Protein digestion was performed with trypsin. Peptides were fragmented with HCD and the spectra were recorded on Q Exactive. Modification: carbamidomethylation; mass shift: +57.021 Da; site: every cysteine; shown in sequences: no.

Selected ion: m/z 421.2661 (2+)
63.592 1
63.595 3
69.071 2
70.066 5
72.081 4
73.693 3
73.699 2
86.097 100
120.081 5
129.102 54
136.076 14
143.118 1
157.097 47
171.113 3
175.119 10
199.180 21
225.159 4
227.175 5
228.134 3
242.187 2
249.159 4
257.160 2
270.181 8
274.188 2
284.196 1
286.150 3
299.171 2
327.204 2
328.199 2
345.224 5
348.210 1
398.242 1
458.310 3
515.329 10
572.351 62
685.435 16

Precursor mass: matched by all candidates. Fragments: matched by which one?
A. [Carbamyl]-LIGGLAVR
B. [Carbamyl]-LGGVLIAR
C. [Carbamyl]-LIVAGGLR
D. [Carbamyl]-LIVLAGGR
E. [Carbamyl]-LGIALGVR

Selected: A, [Carbamyl]-LIGGLAVR. Matched b and y ions: 10 for A, 3 for B, 6 for C, 5 for D and 7 for E.

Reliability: 0.90
Ion assignments: [(175.119, "y1"), (274.188, "y2"), (345.224, "y3"), (458.310, "y4"), (515.329, "y5"), (572.351, "y6"), (685.435, "y7"), (157.097, "b1"), (270.181, "b2"), (327.204, "b3"), (257.160, "y2-NH3"), (328.199, "y3-NH3"), (129.102, "a1"), (242.187, "a2"), (143.118, "internal IG-CO"), (171.113, "internal IG"), (228.134, "internal IGG"), (284.196, "internal LAV"), (299.171, "internal GGLA"), (72.081, "imm V"), (86.097, "imm L/I")]